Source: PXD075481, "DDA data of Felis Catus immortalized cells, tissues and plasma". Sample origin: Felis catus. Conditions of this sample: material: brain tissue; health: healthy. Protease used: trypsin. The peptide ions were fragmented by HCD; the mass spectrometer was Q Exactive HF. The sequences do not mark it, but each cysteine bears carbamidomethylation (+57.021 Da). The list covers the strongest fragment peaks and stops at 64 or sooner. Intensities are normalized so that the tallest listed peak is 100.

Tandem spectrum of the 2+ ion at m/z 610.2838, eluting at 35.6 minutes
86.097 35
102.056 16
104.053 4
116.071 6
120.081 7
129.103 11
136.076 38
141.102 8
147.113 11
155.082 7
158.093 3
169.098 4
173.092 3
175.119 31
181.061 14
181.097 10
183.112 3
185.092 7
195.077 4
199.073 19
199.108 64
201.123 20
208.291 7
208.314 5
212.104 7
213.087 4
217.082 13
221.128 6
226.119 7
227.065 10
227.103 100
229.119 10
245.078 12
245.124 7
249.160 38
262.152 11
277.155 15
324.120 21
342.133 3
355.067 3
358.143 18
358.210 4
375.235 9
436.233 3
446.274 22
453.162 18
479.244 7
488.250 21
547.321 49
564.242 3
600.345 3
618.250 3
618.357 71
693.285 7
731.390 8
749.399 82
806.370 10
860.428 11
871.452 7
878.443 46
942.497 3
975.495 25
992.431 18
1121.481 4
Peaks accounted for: {"PE internal": 227.10, "y(7)+": 749.40, "y(6)+": 618.36, "PE-CO internal": 199.11, "y(5)+": 547.32, "y(8)+": 878.44, "imm(L/I)": 86.10, "y(1)+": 175.12, "y(9)+": 975.50, "y(4)+": 446.27, "b(3)-H2O+": 324.12, "y(9)++": 488.25, "LS internal": 201.12, "PEM internal": 358.14, "b(4)-H2O+": 453.16, "a(1)+": 102.06, "a(2)+": 217.08, "b(2)+": 245.08, "y(8)-H2O+": 860.43, "y(2)+": 262.15, "b(2)-H2O+": 227.07, "y(3)+": 375.24, "y(7)-H2O+": 731.39, "y(2)-NH3+": 245.12, "y(9)-H2O++": 479.24, "DP-CO internal": 185.09, "AT-H2O internal": 155.08, "y(3)-NH3+": 358.21, "DP internal": 213.09, "imm(M)": 104.05, "LS-H2O internal": 183.11, "AT internal": 173.09, "b(3)+": 342.13, "y(1)-NH3+": 158.09, "y(6)-H2O+": 600.35}
Ranked matches:
* EDPEMATALSR (confidence 99%)
Mass error: -1.6 ppm | Intensity explained: 73% | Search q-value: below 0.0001 | Observed mass: 1218.553 Da | Order taken from the database: E1-D2
Further peaks fit a co-eluting peptide: VEGELEEMER, 2+, precursor 610.79. Ions: b(2)+ 229.12, y(4)+ 564.24, y(5)+ 693.29, y(6)+ 806.37, y(8)+ 992.43, y(9)+ 1121.48